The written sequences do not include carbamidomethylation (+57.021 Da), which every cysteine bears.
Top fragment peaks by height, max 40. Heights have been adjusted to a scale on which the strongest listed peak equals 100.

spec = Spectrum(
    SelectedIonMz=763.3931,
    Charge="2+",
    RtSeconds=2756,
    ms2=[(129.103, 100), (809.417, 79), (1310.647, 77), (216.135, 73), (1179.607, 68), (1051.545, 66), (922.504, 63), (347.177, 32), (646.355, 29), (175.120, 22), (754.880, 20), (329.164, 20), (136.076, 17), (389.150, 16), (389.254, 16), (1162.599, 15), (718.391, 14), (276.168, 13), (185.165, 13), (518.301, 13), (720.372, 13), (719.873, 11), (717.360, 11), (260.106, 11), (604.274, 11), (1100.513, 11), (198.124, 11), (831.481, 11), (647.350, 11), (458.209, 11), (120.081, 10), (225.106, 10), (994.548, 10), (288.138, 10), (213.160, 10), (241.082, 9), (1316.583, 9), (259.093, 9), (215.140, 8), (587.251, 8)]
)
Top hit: SKMQEIYQELTR
Estimated probability: 99%
Competing matches: none
Formula: C65H108N18O22S; Calculated mass: 1524.7606 Da; Error: +7.2 ppm; Explained intensity: 73%; Backbone bonds with an ion: 10 of 11; Stretches of unproven order: Q8-E9
Ion assignments: 136.076 (imm. Y) | 175.120 (y1) | 198.124 (b2-H2O) | 215.140 (internal-LT) | 216.135 (b2) | 260.106 (internal-MQ) | 276.168 (y2) | 329.164 (b3-H2O) | 347.177 (b3) | 389.150 (internal-MQE) | 389.254 (y3) | 458.209 (b4-NH3) | 587.251 (b5-NH3) | 604.274 (b5) | 646.355 (y5) | 717.360 (b6) | 719.873 (y11 2+) | 720.372 (y11 2+ isotope) | 754.880 (prec-NH3 2+) | 809.417 (y6) | 922.504 (y7) | 1051.545 (y8) | 1179.607 (y9) | 1310.647 (y10)

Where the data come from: The sample material stems from Homo sapiens. Enzyme: trypsin. Fragmentation: HCD.